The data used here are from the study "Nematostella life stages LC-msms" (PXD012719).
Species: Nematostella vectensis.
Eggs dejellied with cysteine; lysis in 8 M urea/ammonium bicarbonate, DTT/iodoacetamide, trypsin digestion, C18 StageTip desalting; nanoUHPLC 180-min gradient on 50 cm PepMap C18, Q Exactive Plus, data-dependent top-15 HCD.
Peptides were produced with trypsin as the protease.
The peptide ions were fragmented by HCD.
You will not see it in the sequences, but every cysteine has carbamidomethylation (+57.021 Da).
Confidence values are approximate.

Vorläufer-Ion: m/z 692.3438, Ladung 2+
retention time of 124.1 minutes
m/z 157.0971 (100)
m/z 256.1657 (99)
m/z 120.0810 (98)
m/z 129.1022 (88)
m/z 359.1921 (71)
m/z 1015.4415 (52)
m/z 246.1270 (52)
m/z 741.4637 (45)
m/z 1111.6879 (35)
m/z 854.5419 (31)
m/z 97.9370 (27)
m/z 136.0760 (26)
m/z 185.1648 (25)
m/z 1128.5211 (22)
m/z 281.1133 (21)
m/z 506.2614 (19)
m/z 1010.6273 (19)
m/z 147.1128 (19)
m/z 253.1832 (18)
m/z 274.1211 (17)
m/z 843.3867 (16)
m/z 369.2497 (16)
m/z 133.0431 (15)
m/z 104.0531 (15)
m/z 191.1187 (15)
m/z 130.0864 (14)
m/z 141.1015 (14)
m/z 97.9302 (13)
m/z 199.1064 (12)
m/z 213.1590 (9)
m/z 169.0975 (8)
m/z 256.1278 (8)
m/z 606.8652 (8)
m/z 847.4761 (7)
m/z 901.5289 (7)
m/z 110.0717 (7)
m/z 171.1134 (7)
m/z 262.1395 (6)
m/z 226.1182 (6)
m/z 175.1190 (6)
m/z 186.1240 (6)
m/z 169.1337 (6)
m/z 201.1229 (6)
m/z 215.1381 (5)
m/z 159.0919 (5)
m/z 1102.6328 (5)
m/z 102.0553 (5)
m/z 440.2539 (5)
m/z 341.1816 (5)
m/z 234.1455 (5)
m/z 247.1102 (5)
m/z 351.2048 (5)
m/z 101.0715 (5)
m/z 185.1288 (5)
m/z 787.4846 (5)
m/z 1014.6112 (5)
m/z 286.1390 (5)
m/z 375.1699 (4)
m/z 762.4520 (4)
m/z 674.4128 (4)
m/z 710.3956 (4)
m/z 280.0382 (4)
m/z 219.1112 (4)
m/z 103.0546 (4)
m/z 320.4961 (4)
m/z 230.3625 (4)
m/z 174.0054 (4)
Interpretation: (carb)-IVLGDSSYFPDK (0.90)
Matched intensity: 57%
Bond coverage: 8 of 11
Organism: Nematostella vectensis
Observed mass: 1382.673 Da
Order taken from the database: G4-D5, S6-Y8
Fragment matches: imm(F) = 120.0810, a(1) = 129.1022, y(1)-NH3 = 130.0864, imm(Y) = 136.0760, y(1) = 147.1128, b(1) = 157.0971, int. LG = 171.1134, int. VL-CO = 185.1648, int. VL = 213.1590, b(2) = 256.1657, y(2) = 262.1395, int. LGD = 286.1390, y(3)-H2O = 341.1816, y(3) = 359.1921, b(3) = 369.2497, y(4) = 506.2614, y(7) = 843.3867, y(9) = 1015.4415, y(10) = 1128.5211